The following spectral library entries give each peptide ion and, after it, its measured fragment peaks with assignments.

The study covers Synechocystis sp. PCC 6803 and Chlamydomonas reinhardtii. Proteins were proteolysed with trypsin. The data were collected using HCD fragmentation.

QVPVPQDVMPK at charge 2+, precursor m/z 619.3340
138.092|5
140.047|4
140.054|5
146.379|5
147.113|5 = y1
155.117|11
158.093|4
169.133|47 = int VP-CO
169.460|5
175.119|9
182.129|32
183.113|53
197.128|18 = int VP
200.128|7
200.139|86 = a2
210.123|16 = b2-H2O
226.119|10 = int PQ
226.275|80
228.134|20 = b2
232.371|4
244.165|17 = y2
277.002|5
283.235|5
293.291|5
333.526|5
341.145|12 = int PQD
374.185|6
375.204|9 = y3
390.210|33
391.212|48
407.708|32 = y7++
440.213|23 = int VPQD
474.275|7 = y4
489.768|5
495.255|7
571.253|31 = int PQDVM
585.273|5
602.296|17
636.334|6 = int PVPQDV
650.387|5
717.366|5 = y6
739.381|7
767.374|13
814.411|100 = y7
906.434|5
1010.531|77 = y9
ID confidence: secure

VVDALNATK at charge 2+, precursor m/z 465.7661
129.102|5 = y1-H2O
147.112|2 = y1
169.858|3
171.149|100 = a2
199.144|21 = b2
215.102|4 = int VD
226.270|31
226.285|8
228.134|5 = int LN
230.151|3 = y2-H2O
233.787|2
248.161|10 = y2
278.397|3
300.155|4 = int DAL
314.170|6 = b3
319.197|9 = y3
353.964|2
355.124|3
398.203|5
414.197|7 = int DALN
416.214|4 = y4-NH3
425.319|3
433.240|14 = y4
468.211|3
485.235|11
529.297|3 = y5-NH3
546.323|10 = y5
586.281|5
617.361|19 = y6
704.810|3
714.379|3 = y7-H2O
715.374|4
732.387|91 = y7
831.458|25 = y8
ID confidence: secure